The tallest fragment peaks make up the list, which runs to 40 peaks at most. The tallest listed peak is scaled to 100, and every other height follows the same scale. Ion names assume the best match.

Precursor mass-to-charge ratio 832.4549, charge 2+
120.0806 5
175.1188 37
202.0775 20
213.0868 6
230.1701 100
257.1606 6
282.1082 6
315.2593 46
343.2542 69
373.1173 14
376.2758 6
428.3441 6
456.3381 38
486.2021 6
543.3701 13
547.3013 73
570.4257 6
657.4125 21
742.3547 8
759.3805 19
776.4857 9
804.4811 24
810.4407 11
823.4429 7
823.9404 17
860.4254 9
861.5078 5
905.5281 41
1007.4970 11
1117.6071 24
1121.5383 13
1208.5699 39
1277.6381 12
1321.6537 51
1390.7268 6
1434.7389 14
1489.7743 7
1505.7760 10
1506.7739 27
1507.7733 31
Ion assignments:
120.0806 imm. F
175.1188 y1
213.0868 internal PD
230.1701 intact tag
257.1606 y2-NH3
315.2593 a1
343.2542 b1
373.1173 internal PDC(cam)
428.3441 a2
456.3381 b2
486.2021 internal PDC(cam)I
543.3701 b3
547.3013 y4
657.4125 b4
742.3547 y6-NH3
759.3805 y6
776.4857 a5
804.4811 b5
823.4429 precursor-H2O++
823.9404 precursor-NH3++
860.4254 y7
905.5281 b6
1007.4970 y8
1117.6071 b8
1121.5383 y9
1208.5699 y10
1277.6381 b9
1321.6537 y11
1390.7268 b10
Assignment: (tmt)-ILSNFTPDC(cam)IVR
Conf.: tentative
Competing matches: (tmt)-ILSNFTPDC(cam)LVR (tentative)
Leucine and isoleucine cannot be told apart here.
Observed mass: 1662.895 Da

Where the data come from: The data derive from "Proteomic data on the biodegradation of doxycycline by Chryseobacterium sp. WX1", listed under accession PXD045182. Organism(s): Chryseobacterium sp. P567. The sample: strain: WX1; material: cells; time: 24 h; medium: doxycycline degradation medium. Enzymatic digestion was performed using trypsin. Instrument: Orbitrap Exploris 480 (fragmentation by HCD).